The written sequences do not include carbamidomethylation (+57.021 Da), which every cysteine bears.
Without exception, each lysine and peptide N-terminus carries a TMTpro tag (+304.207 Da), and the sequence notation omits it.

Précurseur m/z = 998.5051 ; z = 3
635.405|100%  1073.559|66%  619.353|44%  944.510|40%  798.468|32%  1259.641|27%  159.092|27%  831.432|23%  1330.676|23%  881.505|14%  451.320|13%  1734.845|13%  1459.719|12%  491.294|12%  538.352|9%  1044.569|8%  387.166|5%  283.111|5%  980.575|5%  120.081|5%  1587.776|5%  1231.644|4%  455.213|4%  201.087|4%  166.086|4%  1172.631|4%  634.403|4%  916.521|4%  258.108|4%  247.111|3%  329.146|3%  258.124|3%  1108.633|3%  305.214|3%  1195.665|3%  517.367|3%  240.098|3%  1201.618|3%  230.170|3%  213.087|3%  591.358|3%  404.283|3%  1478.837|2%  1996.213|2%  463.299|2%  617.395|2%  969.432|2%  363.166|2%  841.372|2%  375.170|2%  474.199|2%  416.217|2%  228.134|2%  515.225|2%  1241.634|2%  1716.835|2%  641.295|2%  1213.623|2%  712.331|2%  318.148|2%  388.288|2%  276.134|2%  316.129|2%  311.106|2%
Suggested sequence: WQPDIEWAEQFSGAVM(ox)YPSK [99%]
Formula: C126[13C]14H203N27[15N]4O39S; Calculated mass: 2992.4926 Da; Mass error: +0.3 ppm; Matched intensity: 94%; Cleavages seen: 16 of 19; Precursor neutral mass: 2992.493 Da
Fragment ions:
635.405|100%(y3)  1073.559|66%(b6)  619.353|44%(b2)  944.510|40%(b5)  798.468|32%(y4)  1259.641|27%(b7)  159.092|27%(imm(W))  831.432|23%(b4)  1330.676|23%(b8)  881.505|14%(y5-CH4SO)  451.320|13%(y1)  1734.845|13%(b11)  1459.719|12%(b9)  491.294|12%(b1)  538.352|9%(y2)  1044.569|8%(y6)  387.166|5%(int EWA)  283.111|5%(int M(ox)Y-CO)  980.575|5%(y6-CH4SO)  120.081|5%(imm(F))  1587.776|5%(b10)  1231.644|4%(a7)  455.213|4%(int PDIE)  201.087|4%(int AE)  166.086|4%(?)  1172.631|4%(y8)  634.403|4%(?)  916.521|4%(a5)  258.108|4%(int EQ)  247.111|3%(int VM(ox))  329.146|3%(int AEQ)  258.124|3%(int WA)  1108.633|3%(y8-CH4SO)  305.214|3%(tag ion)  1195.665|3%(y9-CH4SO)  517.367|3%(?)  240.098|3%(int EQ-H2O)  1201.618|3%(?)  230.170|3%(?)  213.087|3%(int PD)  591.358|3%(a2)  404.283|3%(?)  1478.837|2%(?)  1996.213|2%(?)  463.299|2%(a1)  617.395|2%(y3-H2O)  969.432|2%(?)  363.166|2%(int QFS)  841.372|2%(?)  375.170|2%(int GAVM(ox))  474.199|2%(?)  416.217|2%(?)  228.134|2%(int GAV)  515.225|2%(int WAEQ)  1241.634|2%(b7-H2O)  1716.835|2%(b11-H2O)  641.295|2%(int PDIEW)  1213.623|2%(?)  712.331|2%(int PDIEWA)  318.148|2%(int AVM(ox))  388.288|2%(?)  276.134|2%(int QF)  316.129|2%(int EW)  311.106|2%(int M(ox)Y)

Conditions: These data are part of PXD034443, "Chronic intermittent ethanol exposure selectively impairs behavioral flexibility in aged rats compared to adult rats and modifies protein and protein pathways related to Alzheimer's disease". The sample was obtained from Rattus norvegicus. The sample: material: hippocampus; time: young adult (8 weeks old at start); tmt mix: ethanol gavage and water gavage rats; fraction: 5. Proteins were proteolysed with trypsin. Source instrument: Q Exactive HF.